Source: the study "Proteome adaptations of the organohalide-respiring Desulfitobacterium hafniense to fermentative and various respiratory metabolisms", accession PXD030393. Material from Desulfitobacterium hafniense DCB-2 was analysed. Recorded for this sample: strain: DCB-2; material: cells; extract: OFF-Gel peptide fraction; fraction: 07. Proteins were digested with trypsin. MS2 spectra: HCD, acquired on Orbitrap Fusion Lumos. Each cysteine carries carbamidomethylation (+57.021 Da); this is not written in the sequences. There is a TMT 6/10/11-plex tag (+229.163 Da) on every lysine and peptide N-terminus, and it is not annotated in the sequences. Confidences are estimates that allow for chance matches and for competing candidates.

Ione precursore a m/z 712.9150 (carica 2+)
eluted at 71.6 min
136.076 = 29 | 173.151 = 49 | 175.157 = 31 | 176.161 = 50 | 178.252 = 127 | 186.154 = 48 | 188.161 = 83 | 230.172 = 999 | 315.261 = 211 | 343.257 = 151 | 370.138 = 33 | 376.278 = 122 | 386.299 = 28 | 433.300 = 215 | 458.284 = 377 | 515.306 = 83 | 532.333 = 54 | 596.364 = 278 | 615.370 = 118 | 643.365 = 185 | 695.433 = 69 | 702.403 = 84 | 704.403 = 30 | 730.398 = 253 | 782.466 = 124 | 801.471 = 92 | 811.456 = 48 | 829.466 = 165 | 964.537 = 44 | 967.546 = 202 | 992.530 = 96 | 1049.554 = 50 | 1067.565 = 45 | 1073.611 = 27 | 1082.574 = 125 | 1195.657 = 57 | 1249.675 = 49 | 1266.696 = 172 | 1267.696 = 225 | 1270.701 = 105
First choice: IDGQSVYGK - 0.99
Calculated monoisotopic mass: 1423.8077 Da; Share of listed intensity explained: 78%; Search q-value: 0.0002; Protein match: Glycerate kinase (Dhaf_3291, B8G2F9); Position in protein: 294-302; Taxon: Desulfitobacterium hafniense; Precursor neutral mass: 1423.815 Da; Order not fixed by the main ion series: none
Peaks accounted for:
| m/z | ion |
|---|---|
| 376.278 | y1 |
| 433.300 | y2 |
| 596.364 | y3 |
| 695.433 | y4 |
| 782.466 | y5 |
| 967.546 | y7 |
| 1082.574 | y8 |
| 343.257 | b1 |
| 458.284 | b2 |
| 515.306 | b3 |
| 643.365 | b4 |
| 730.398 | b5 |
| 829.466 | b6 |
| 992.530 | b7 |
| 1049.554 | b8 |
| 811.456 | b6-H2O |
| 315.261 | a1 |
| 615.370 | a4 |
| 702.403 | a5 |
| 801.471 | a6 |
| 964.537 | a7 |
| 704.403 | p-NH3^2 |
| 136.076 | Y immonium |
| 230.172 | cleaved tag |